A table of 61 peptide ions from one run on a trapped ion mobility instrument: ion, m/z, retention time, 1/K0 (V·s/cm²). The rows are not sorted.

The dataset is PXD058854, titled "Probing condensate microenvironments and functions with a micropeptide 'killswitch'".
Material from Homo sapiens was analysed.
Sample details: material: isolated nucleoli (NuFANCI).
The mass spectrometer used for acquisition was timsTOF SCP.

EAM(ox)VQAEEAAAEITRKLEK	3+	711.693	44.1	0.915
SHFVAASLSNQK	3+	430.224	18.3	0.742
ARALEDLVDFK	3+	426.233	38.0	0.721
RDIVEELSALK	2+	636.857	39.8	0.914
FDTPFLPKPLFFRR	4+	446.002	48.4	0.775
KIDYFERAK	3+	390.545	17.2	0.695
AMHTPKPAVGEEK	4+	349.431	13.2	0.665
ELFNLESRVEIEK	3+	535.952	38.8	0.809
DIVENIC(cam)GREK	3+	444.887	22.9	0.721
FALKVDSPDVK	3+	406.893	29.3	0.756
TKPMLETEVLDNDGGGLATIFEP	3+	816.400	56.8	0.931
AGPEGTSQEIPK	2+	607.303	16.5	0.912
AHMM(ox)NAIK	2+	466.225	11.2	0.807
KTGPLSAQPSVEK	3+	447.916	16.3	0.759
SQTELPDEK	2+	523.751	14.6	0.823
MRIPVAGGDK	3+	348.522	20.5	0.657
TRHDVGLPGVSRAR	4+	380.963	16.1	0.733
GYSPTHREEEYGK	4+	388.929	11.5	0.728
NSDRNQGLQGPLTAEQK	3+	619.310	20.2	0.811
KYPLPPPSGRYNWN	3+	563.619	30.8	0.802
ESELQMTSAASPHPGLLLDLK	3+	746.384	45.2	0.966
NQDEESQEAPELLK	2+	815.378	26.9	1.044
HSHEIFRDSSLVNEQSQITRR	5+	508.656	24.4	0.821
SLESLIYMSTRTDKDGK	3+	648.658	38.6	0.871
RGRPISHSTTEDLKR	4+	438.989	11.0	0.757
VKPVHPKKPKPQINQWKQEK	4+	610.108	12.7	0.883
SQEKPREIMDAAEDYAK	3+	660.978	27.4	0.897
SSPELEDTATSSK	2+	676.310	15.4	0.934
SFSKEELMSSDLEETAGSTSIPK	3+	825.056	37.0	1.052
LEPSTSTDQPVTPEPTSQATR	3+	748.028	22.9	0.890
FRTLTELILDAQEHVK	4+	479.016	48.8	0.786
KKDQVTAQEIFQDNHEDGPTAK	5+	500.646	23.0	0.818
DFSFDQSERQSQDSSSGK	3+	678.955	21.6	0.869
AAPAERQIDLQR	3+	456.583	18.0	0.730
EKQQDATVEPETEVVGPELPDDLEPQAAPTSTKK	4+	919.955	38.0	1.049
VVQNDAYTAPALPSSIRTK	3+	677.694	30.9	0.980
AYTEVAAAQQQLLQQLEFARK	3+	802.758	49.4	1.023
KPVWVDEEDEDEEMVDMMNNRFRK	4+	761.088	41.3	0.916
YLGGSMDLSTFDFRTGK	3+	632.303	43.4	0.870
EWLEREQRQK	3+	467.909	14.0	0.731
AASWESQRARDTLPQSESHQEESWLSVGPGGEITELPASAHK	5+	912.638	39.3	1.080
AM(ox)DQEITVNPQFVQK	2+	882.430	31.7	1.076
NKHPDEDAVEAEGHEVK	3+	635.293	12.9	0.864
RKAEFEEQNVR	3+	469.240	12.2	0.780
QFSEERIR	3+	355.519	14.9	0.684
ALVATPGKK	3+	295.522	13.1	0.645
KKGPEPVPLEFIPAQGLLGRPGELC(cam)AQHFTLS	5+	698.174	53.0	0.953
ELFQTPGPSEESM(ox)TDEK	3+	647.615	33.1	0.831
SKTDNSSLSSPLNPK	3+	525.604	19.9	0.798
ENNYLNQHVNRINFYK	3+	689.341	29.8	0.870
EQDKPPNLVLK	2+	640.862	24.2	0.915
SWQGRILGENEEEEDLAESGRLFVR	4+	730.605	43.6	0.978
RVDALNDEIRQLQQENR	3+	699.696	32.4	0.937
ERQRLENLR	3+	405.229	12.4	0.716
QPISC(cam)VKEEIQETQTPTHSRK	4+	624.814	22.9	0.847
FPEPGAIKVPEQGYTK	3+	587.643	33.1	0.898
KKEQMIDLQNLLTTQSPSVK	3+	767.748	42.0	0.914
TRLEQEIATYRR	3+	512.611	22.2	0.780
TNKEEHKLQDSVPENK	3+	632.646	12.2	0.854
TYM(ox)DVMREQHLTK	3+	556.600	27.2	0.794
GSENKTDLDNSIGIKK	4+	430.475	18.2	0.721